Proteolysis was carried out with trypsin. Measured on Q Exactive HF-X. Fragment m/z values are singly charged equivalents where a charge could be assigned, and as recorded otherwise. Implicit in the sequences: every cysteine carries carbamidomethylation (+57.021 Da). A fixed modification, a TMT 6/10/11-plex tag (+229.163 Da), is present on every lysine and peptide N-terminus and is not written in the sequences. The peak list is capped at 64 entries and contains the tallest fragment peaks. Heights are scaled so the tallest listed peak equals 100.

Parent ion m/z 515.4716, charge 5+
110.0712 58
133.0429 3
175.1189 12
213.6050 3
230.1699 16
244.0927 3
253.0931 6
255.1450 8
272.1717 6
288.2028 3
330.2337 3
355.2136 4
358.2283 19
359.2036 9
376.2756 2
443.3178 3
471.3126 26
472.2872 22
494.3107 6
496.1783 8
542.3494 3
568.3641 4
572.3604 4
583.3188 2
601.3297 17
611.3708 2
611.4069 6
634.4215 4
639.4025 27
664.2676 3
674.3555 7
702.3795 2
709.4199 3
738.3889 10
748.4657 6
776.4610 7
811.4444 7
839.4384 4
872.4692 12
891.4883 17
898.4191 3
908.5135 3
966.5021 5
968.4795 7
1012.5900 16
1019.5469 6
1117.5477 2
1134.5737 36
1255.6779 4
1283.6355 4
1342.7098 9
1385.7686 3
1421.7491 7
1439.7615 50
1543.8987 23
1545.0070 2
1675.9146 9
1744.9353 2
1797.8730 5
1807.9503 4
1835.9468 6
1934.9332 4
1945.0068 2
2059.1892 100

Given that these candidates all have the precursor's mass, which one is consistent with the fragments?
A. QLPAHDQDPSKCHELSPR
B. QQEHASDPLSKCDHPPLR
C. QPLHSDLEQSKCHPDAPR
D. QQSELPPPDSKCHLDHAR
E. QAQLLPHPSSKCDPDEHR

A

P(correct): 99%
What each peak is: 175.1189 [y1+], 272.1717 [y2+], 359.2036 [y3+], 472.2872 [y4+], 601.3297 [y5+], 738.3889 [y6+], 898.4191 [y7+], 1255.6779 [y8+], 1342.7098 [y9+], 1439.7615 [y10+], 1797.8730 [y13+], 1934.9332 [y14+], 358.2283 [b1+], 471.3126 [b2+], 568.3641 [b3+], 639.4025 [b4+], 776.4610 [b5+], 891.4883 [b6+], 1019.5469 [b7+], 1134.5737 [b8+], 1675.9146 [b11+], 1835.9468 [b12+], 255.1450 [y2-NH3+], 583.3188 [y5-H2O+], 1421.7491 [y10-H2O+], 1117.5477 [b8-NH3+], 330.2337 [a1+], 443.3178 [a2+], 611.4069 [a4+], 748.4657 [a5+], 1807.9503 [a12+], 244.0927 [int. DQ], 253.0931 [int. HD], 496.1783 [int. HDQD], 542.3494 [int. PSK], 664.2676 [int. PAHDQD], 702.3795 [int. PSKC], 839.4384 [int. PSKCH], 968.4795 [int. PSKCHE], 110.0712 [immonium H], 133.0429 [immonium C(cam)], 230.1699 [intact tag]